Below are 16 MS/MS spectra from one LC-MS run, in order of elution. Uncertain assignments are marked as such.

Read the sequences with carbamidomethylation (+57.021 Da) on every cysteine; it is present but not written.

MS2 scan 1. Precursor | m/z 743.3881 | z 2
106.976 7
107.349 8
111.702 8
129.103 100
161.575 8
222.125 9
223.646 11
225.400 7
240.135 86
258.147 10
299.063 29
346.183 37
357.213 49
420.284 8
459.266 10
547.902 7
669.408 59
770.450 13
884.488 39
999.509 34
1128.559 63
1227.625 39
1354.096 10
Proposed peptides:
1. EKVEDNTPILGNR with an M+1 precursor 0.99
Elemental formula: C62H105N19O23; Protein: Clathrin heavy chain (SMACR_05963, A0A8S8ZQY1)
Annotated peaks:
* 240.135 = b2-18
* 258.147 = b2
* 346.183 = y3
* 357.213 = b3
* 459.266 = y4
* 669.408 = y6
* 770.450 = y7
* 884.488 = y8
* 999.509 = y9
* 1128.559 = y10
* 1227.625 = y11

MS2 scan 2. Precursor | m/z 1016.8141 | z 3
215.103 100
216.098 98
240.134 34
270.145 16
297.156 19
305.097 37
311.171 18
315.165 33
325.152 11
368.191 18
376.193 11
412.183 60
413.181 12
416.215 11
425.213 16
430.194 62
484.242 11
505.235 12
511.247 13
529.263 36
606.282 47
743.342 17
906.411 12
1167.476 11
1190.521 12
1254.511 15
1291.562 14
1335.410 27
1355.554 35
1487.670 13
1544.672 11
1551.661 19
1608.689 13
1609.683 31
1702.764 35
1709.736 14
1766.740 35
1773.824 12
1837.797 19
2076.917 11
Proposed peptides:
1. DVSQVTGGVGAPAAAGTGPVTSGGM[Oxidation]YHTENSR with an M+1 precursor 0.99
Elemental formula: C125H199N39O48S; Protein: Uncharacterized protein (SMACR_06091, A0A8S8ZSS7)
Annotated peaks:
* 215.103 = b2
* 216.098 = SQ internal
* 240.134 = APA internal
* 297.156 = GAPA internal
* 311.171 = APAA internal
* 315.165 = VSQ internal
* 368.191 = PAAAG internal
* 376.193 = y3
* 412.183 = b4-18
* 416.215 = SQVT internal
* 430.194 = b4
* 505.235 = y4
* 511.247 = b5-18
* 529.263 = b5
* 606.282 = y5
* 743.342 = y6
* 906.411 = y7
* 1167.476 = y10
* 1190.521 = y11-64
* 1254.511 = y11
* 1291.562 = y12-64
* 1355.554 = y12
* 1551.661 = y14
* 1608.689 = y15
* 1609.683 = y15 M+1
* 1702.764 = y17-64
* 1709.736 = y16
* 1837.797 = y18
* 2076.917 = y21

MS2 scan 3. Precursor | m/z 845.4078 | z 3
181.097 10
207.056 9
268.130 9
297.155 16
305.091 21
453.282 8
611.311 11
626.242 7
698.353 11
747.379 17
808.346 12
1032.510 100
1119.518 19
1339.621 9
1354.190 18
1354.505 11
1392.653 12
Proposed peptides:
1. SPGQQLSPNSPTGYSPTSPQYSPR with an M+1 precursor 0.60
Annotated peaks:
* 611.311 = b6
* 698.353 = b7
* 747.379 = y6
* 1032.510 = y9
* 1339.621 = y12

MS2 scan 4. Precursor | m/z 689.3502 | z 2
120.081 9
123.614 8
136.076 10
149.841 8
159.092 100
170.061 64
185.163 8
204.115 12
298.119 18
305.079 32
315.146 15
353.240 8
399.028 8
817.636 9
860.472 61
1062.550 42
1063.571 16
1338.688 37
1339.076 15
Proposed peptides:
1. WQTTPVVFNER with an M+1 precursor 0.60
Annotated peaks:
* 120.081 = Imm-F
* 159.092 = Imm-W
* 298.119 = b2-17
* 315.146 = b2
* 860.472 = y7
* 1062.550 = y9

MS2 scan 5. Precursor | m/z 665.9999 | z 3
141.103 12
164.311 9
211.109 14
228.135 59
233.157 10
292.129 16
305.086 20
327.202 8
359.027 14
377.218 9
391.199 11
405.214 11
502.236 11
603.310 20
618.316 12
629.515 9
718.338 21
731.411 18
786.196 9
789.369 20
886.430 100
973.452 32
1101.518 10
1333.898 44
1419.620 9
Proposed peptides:
1. VQVAGYLYGASPADNDQVK with an M+1 precursor 0.99
Elemental formula: C88H135N23O30; Protein: MPN domain-containing protein (SMACR_02111, A0A8S8ZKF6)
Annotated peaks:
* 211.109 = b2-17
* 228.135 = b2
* 292.129 = AGY internal
* 327.202 = b3
* 391.199 = VAGY internal
* 405.214 = AGYL internal
* 603.310 = y5
* 618.316 = b6
* 718.338 = y6
* 731.411 = b7
* 789.369 = y7
* 886.430 = y8
* 973.452 = y9
* 1101.518 = y11

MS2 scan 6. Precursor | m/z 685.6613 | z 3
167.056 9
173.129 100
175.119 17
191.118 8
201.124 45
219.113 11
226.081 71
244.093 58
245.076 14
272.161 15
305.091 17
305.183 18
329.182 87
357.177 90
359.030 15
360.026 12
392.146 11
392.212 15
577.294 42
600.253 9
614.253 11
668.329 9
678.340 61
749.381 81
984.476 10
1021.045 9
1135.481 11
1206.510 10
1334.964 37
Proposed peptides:
1. TVAFEDLDEDAVATGQSSAK with an M+1 precursor 0.90
Elemental formula: C86H136N22O36; Protein: Dynein heavy chain, cytoplasmic (SMACR_00761, A0A8S9A2I0)
Annotated peaks:
* 173.129 = a2
* 191.118 = AF-28 internal
* 201.124 = b2
* 219.113 = AF internal
* 245.076 = ED internal
* 272.161 = b3
* 305.183 = y3
* 329.182 = VATG internal
* 357.177 = DAVA internal
* 392.146 = FED internal
* 392.212 = y4
* 577.294 = y6
* 678.340 = y7
* 749.381 = y8
* 1135.481 = b10
* 1206.510 = b11

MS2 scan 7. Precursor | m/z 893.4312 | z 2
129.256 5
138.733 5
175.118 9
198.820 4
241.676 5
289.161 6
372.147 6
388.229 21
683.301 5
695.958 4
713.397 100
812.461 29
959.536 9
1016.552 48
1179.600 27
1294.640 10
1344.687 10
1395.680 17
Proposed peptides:
1. SGSGTTDYGFVPLDVNR with an M+1 precursor 0.99
Elemental formula: C77H117N21O28; Protein: General negative regulator of transcription subunit 1 (SMACR_03402, A0A8S8ZQ14)
Annotated peaks:
* 175.118 = y1
* 289.161 = y2
* 372.147 = b5-18
* 388.229 = y3
* 713.397 = y6
* 812.461 = y7
* 959.536 = y8
* 1016.552 = y9
* 1179.600 = y10
* 1294.640 = y11
* 1395.680 = y12

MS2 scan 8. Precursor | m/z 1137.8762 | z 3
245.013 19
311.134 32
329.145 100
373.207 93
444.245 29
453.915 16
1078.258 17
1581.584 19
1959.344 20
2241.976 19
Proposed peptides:
1. EAQIVAGQPDSGELQFQEKDDEELYFAPEK with an M+1 precursor 0.55
Annotated peaks:
* 311.134 = b3-18
* 329.145 = b3
* 373.207 = y3
* 444.245 = y4

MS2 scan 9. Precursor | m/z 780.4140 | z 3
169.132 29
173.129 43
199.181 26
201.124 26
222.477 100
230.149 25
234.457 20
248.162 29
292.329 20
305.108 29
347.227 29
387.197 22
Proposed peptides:
1. VTWLSEGITKEDQYDLLVTK with an M+1 precursor 0.60
Annotated peaks:
* 173.129 = a2
* 201.124 = b2
* 230.149 = y2-18
* 248.162 = y2
* 347.227 = y3
* 387.197 = b3

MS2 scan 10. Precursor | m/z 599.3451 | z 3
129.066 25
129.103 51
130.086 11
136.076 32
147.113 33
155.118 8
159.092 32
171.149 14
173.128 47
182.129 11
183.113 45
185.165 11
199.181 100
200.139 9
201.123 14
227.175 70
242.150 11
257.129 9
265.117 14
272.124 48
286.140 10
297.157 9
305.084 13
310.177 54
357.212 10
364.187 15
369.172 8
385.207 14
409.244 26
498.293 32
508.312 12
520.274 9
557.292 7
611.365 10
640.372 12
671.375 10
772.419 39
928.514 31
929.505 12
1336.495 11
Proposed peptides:
1. IIVGDLQQGVTYVVYK with an M+1 precursor 0.95
Elemental formula: C84H135N19O24; Protein: Pre-mRNA-splicing factor RSE1 (SMACR_08834, A0A8S8Z9V9)
Annotated peaks:
* 129.103 = y1-18
* 130.086 = y1-17
* 136.076 = Imm-Y
* 147.113 = y1
* 173.128 = VT-28 internal
* 183.113 = VT-18 internal
* 199.181 = a2
* 201.123 = VT internal
* 227.175 = b2
* 242.150 = LQ internal
* 265.117 = TY internal
* 272.124 = VGD internal
* 286.140 = GDL internal
* 310.177 = y2
* 364.187 = VTY internal
* 385.207 = IVGD internal
* 409.244 = y3
* 498.293 = b5
* 508.312 = y4
* 520.274 = y9-17^2
* 671.375 = y5
* 772.419 = y6
* 928.514 = y8

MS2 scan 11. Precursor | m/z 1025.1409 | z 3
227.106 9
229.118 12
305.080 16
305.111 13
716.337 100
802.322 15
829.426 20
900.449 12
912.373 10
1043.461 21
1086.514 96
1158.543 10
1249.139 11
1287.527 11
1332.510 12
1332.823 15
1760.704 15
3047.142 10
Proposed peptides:
1. EREEEEQLDEEDLDLIGEAIPEWER with an M+2 precursor 0.90
Elemental formula: C130H199N33O53; Protein: Transcription elongation factor Spt6 (SMACR_06525, A0A8S8ZCZ9)
Annotated peaks:
* 229.118 = LD internal
* 716.337 = y5
* 802.322 = b6
* 829.426 = y6
* 900.449 = y7
* 912.373 = b7-18
* 1043.461 = b8
* 1086.514 = y9
* 1287.527 = b10

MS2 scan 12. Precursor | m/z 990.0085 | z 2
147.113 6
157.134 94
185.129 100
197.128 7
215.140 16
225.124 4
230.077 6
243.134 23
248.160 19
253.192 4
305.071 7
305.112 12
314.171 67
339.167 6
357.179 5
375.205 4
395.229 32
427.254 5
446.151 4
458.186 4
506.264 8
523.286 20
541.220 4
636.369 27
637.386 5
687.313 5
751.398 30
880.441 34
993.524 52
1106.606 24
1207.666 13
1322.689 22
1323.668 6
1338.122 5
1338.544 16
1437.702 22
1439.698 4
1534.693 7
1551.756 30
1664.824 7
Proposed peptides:
1. ALELNDDTLLEDLQFTK with an M+1 precursor 0.99
Elemental formula: C87H140N20O32; Protein: TPR repeat-containing protein (SMACR_07281, A0A8S8ZLY3)
Annotated peaks:
* 147.113 = y1
* 157.134 = a2
* 185.129 = b2
* 197.128 = TL-18 internal
* 215.140 = TL internal
* 225.124 = LE-18 internal
* 230.077 = ND internal
* 243.134 = LE internal
* 248.160 = y2
* 314.171 = b3
* 339.167 = ELN-18 internal
* 357.179 = ELN internal
* 395.229 = y3
* 427.254 = b4
* 446.151 = NDDT internal
* 458.186 = LNDD internal
* 506.264 = y4-17
* 523.286 = y4
* 636.369 = y5
* 751.398 = y6
* 880.441 = y7
* 993.524 = y8
* 1106.606 = y9
* 1207.666 = y10
* 1322.689 = y11
* 1437.702 = y12
* 1551.756 = y13
* 1664.824 = y14

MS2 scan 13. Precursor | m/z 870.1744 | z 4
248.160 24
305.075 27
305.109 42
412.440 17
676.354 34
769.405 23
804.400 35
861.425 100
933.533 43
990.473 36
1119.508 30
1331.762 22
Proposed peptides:
1. ALLGEVEGLSLEDQPSAASN[Deamidated]GFGLEEGGADELATK with an M+2 precursor 0.50
2. ALLGEVEGLSLEDQPSAASNGFGLEEGGADELATK with an M+3 precursor 0.10
Annotated peaks, assuming the first:
* 248.160 = y2
* 676.354 = y6
* 769.405 = b8
* 804.400 = y8
* 861.425 = y9
* 990.473 = y10
* 1119.508 = y11

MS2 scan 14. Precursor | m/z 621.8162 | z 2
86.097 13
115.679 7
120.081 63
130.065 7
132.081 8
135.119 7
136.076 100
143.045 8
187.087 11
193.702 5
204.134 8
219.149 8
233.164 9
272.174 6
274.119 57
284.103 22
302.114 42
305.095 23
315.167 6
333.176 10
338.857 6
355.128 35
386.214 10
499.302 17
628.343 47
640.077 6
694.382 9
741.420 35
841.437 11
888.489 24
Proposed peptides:
1. DWVFFLTEGK with an M+1 precursor 0.99
Elemental formula: C61H84N12O16; Protein: Vacuolar protein sorting/targeting protein 10 (SMACR_04327, A0A8S9A505)
Annotated peaks:
* 86.097 = Imm-L/I
* 120.081 = Imm-F
* 204.134 = y2
* 274.119 = a2
* 284.103 = b2-18
* 302.114 = b2
* 315.167 = y3-18
* 333.176 = y3
* 694.382 = y6
* 841.437 = y7

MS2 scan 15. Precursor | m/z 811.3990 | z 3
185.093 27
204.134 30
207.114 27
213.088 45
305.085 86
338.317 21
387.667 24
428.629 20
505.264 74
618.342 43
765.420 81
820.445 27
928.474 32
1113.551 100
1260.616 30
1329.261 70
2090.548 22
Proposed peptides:
1. DAPDPSLSITSSFGGAYFLATEGK with an M+1 precursor 0.90
Elemental formula: C109H163N25O38; Protein: E3 ubiquitin-protein ligase listerin (SMACR_04659, A0A8S8ZRZ2)
Annotated peaks:
* 185.093 = PS internal
* 204.134 = y2
* 213.088 = PD internal
* 505.264 = y5
* 618.342 = y6
* 765.420 = y7
* 928.474 = y8
* 1113.551 = y11
* 1260.616 = y12

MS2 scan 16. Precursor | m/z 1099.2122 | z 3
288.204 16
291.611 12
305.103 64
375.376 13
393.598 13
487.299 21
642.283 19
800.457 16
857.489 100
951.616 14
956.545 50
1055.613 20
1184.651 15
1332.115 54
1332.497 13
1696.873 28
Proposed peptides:
1. AIDTVAAFSSSGASFDAPWTQEVVGELAAQLR with an M+1 precursor 0.85
2. AIDTVAAFSSSGASFDAPWTQ[Deamidated]EVVGELAAQLR 0.05
Elemental formula: C146H224N38O49; Protein: TATA-binding protein interacting (TIP20) domain-containing protein (SMACR_07972, A0A8S8ZMD9)
Annotated peaks, assuming the first:
* 288.204 = y2
* 487.299 = y4
* 642.283 = PWTQE internal
* 800.457 = y7
* 857.489 = y8
* 956.545 = y9
* 1055.613 = y10
* 1184.651 = y11
* 1696.873 = y15

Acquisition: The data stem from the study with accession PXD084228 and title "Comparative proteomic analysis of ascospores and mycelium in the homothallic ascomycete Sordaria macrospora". Taxon: Sordaria macrospora. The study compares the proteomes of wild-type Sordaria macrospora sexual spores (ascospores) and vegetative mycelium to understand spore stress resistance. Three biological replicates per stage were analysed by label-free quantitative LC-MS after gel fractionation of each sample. Recorded for this sample: genotype: wild type; medium: SWG medium. Digestion of the proteins employed trypsin. Acquisition: HCD on Q Exactive HF.